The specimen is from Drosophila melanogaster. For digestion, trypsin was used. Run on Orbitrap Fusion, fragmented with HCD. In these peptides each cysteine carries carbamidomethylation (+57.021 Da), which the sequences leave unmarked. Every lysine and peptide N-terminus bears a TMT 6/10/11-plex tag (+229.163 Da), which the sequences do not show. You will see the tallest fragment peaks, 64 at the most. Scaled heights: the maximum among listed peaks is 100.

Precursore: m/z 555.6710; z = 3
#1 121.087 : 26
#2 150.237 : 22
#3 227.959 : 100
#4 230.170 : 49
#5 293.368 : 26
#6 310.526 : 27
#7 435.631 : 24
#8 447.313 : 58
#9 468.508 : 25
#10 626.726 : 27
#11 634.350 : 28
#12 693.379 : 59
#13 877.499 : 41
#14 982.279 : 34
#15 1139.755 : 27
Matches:
  FTSQLAVELAK (90%)
Precursor error: -0.2 ppm
Explained intensity: 36%
Bond coverage: 3 of 10
Protein's organism: Drosophila melanogaster
Measured neutral mass: 1663.991 Da
Residues whose order the peaks leave open: F1-Q4, L5-A6, V7-L9, A10-K11
Annotation: 693.379 [b4], 447.313 [y2], 230.170 [cleaved tag], 877.499 [b6]